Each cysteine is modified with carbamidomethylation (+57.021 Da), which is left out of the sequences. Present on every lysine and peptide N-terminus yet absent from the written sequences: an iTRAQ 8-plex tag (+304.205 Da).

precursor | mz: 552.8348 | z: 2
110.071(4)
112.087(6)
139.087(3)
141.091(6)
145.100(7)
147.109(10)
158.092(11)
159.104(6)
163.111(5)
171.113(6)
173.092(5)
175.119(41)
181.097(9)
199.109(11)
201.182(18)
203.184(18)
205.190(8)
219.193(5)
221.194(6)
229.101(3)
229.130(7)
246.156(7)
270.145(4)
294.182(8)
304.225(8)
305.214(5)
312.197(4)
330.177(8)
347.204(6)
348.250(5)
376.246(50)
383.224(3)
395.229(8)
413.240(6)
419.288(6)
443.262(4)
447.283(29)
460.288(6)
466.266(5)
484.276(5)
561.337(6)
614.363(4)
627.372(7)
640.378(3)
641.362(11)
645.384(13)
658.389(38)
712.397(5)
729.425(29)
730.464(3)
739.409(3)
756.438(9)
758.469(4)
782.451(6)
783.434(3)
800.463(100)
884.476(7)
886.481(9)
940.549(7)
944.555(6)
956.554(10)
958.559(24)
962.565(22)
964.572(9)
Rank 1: AAPTLTAR
Confidence in the match: confident, 99%
Theoretical neutral mass: 1103.6606 Da; Precursor mass error: -5.0 ppm; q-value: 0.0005; Precursor neutral mass: 1103.655 Da
Fragment matches:
ion	m/z
Imm-R-NH3	112.087
y1-NH3	158.092
internal PT-CO	171.113
internal TA	173.092
y1	175.119
internal PT-H2O	181.097
internal PT	199.109
y2-NH3	229.130
y2	246.156
internal APT	270.145
intact tag	305.214
y3-NH3	330.177
y3	347.204
b1	376.246
internal PTLT	413.240
a2	419.288
y4-NH3	443.262
b2	447.283
y4	460.288
internal PTLTA	484.276
y5	561.337
b4-H2O	627.372
y6-H2O	640.378
y6-NH3	641.362
b4	645.384
y6	658.389
y7-NH3	712.397
y7	729.425
b5	758.469

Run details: Sample source (organism): Capra hircus. Recorded for this sample: strain: Anhui white goat; material: ovary; itraq mix: prepubertal and pubertal ovaries. The proteins underwent trypsin digestion. Data were collected on Q Exactive HF.